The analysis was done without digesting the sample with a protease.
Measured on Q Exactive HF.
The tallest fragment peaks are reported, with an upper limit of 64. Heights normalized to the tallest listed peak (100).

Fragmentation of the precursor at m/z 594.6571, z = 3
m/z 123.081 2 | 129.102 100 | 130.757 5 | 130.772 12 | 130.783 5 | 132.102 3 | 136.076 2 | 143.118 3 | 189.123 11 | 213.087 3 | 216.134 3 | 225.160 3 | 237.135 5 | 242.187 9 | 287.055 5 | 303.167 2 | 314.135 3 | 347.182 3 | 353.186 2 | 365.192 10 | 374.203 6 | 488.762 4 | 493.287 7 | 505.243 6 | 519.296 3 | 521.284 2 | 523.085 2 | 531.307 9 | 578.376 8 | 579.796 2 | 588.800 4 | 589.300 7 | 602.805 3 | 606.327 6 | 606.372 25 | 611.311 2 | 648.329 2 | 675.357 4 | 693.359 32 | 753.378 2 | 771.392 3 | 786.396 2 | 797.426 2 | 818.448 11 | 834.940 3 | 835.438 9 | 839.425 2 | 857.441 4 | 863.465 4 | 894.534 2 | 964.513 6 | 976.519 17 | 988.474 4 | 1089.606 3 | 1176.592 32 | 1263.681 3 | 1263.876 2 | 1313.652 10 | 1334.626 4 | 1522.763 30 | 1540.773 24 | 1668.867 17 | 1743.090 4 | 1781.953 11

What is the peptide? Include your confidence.
  LKQVHPDTGISSKAMGI (very strong, 99%)

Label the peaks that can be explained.
132.102 (y1+); 189.123 (y2+); 519.296 (y5+); 606.327 (y6+); 693.359 (y7+); 347.182 (y7++); 863.465 (y9+); 964.513 (y10+); 1176.592 (y12+); 588.800 (y12++); 1313.652 (y13+); 1540.773 (y15+); 1668.867 (y16+); 834.940 (y16++); 242.187 (b2+); 606.372 (b5+); 818.448 (b7+); 976.519 (b9+); 488.762 (b9++); 1089.606 (b10+); 797.426 (b15++); 589.300 (y6-NH3+); 579.796 (y12-H2O++); 648.329 (y13-H2O++); 1522.763 (y15-H2O+); 225.160 (b2-NH3+); 578.376 (a5+); 1781.953 (precursor+); 213.087 (int(PD)); 216.134 (int(SK)); 237.135 (int(VH)); 303.167 (int(SSK)); 314.135 (int(PDT)); 365.192 (int(QVH)); 374.203 (int(SSKA)); 493.287 (int(KQVH))